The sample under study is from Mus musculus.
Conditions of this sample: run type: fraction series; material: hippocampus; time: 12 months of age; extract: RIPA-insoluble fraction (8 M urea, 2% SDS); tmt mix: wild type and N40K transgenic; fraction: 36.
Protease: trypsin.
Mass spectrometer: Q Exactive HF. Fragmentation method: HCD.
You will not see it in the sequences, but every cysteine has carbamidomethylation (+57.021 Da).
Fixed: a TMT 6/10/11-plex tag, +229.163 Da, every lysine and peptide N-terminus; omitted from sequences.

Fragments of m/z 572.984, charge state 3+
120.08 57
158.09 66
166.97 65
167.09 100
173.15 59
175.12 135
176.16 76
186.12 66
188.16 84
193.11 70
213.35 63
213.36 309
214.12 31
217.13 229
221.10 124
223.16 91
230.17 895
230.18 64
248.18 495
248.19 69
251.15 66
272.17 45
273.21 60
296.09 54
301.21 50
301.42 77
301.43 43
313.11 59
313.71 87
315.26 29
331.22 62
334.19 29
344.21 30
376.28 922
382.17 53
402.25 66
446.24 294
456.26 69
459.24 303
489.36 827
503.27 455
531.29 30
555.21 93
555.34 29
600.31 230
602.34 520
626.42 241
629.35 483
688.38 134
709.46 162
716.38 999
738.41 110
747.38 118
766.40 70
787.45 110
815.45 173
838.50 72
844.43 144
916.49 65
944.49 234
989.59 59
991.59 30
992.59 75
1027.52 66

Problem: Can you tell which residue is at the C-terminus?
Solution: Lysine (K).

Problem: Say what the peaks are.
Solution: int(VN-28) = 186.12, int(VN) = 214.12, int(HL-28) = 223.16, cleaved tag = 230.17, int(HL) = 251.15, y_3^2+ = 313.71, b_1 = 331.22, y_1 = 376.28, b_2 = 446.24, y_2 = 489.36, b_3 = 503.27, b_4 = 602.34, y_3 = 626.42, a_5 = 688.38, y_4-64 = 709.46, b_5 = 716.38, a_6 = 787.45, b_6 = 815.45, y_5-64 = 838.50, a_7 = 916.49, b_7 = 944.49, b_8-64 = 1027.52

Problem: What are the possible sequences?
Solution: TDGVNVEM(ox)HLK
Match confidence: near certain

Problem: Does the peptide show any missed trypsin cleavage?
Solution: No, none.

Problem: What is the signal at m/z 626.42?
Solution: m/z 626.42 is identified as y_3, representing the last 3 residues (HLK), charge 1+.

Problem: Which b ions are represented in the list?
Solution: b1, b2, b3, b4, b5, b6 and b7.

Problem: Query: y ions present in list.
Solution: y1, y2 and y3.